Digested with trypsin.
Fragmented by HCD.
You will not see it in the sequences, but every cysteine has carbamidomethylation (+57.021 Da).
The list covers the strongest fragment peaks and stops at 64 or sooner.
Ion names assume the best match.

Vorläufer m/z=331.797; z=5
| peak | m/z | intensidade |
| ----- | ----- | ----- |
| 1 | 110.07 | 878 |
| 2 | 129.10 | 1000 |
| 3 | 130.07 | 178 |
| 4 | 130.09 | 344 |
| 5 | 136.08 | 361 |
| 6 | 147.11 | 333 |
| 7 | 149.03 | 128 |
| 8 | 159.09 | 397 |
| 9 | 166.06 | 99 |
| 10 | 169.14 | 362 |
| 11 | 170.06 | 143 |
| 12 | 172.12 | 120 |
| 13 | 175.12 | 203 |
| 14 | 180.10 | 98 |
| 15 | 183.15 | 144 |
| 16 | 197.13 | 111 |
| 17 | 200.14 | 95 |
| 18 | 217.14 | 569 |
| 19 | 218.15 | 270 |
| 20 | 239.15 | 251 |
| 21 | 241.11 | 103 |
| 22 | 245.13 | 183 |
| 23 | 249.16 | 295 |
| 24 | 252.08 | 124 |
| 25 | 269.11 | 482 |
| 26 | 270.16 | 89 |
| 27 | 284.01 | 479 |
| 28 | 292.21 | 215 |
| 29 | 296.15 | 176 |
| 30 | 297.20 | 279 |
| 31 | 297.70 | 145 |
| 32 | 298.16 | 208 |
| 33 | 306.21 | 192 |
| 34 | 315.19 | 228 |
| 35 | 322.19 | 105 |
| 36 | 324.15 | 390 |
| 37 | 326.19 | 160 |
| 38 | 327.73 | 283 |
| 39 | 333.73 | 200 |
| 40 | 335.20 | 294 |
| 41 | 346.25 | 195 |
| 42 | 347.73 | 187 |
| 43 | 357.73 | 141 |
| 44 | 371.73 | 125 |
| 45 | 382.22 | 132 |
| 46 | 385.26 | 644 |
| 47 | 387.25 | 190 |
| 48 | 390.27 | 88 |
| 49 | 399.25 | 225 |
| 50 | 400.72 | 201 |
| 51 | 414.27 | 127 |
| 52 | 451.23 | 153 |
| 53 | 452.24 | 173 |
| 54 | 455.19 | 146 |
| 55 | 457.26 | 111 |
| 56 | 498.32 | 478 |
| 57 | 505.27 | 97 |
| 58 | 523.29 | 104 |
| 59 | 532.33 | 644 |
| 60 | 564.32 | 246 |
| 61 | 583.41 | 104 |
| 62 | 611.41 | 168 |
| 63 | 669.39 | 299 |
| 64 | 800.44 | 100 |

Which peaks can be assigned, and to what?
imm(H)	110.07
y1-H2O	129.10
y1-NH3	130.09
y1	147.11
imm(W)	159.09
y2-H2O	200.14
y2	218.15
b2-NH3	239.15
b5-H2O(2+)	297.20
b5-NH3(2+)	297.70
b5(2+)	306.21
y5(2+)	335.20
y3	346.25
b6(2+)	371.73
int. RNK	399.25
y6(2+)	400.72
int. HWK	452.24
y7(2+)	457.26
b4	498.32
int. HWKA	523.29
y4	532.33
a5	583.41
b5	611.41
y5	669.39
y6	800.44

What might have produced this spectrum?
{"VRNKLMIMHWKAK": "99%"}

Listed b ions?
b4, b5 and b6.

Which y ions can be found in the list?
y1, y2, y3, y4, y5, y6 and y7.

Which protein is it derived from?
Transcription elongation factor A protein-like 1 (TCEAL1, Q15170), residues 140 to 152.

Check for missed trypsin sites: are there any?
3 missed, following R2, K4 and K11.